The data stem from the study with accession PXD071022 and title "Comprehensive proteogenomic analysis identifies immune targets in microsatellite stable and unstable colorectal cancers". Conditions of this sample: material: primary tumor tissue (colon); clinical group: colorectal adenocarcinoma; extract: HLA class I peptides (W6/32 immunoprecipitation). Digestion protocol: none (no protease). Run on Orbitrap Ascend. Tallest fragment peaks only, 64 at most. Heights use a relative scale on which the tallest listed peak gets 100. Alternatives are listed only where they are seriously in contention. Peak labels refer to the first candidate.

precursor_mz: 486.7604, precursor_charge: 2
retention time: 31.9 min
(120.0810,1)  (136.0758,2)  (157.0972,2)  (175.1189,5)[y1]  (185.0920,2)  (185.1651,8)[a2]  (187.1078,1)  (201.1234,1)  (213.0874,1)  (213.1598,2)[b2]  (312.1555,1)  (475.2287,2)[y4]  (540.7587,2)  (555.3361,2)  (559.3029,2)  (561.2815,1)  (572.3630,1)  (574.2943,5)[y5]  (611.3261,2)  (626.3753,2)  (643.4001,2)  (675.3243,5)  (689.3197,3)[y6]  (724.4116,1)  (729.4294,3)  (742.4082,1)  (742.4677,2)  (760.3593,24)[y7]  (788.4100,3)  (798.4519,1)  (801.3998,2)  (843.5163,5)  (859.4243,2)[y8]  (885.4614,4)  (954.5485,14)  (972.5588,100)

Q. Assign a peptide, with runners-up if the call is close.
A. LVADVNADR (high)

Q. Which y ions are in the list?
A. y1, y4, y5, y6, y7 and y8.

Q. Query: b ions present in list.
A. b2.

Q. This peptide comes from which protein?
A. Gamma-interferon-inducible protein 16 (IFI16, Q16666), residues 649 to 657.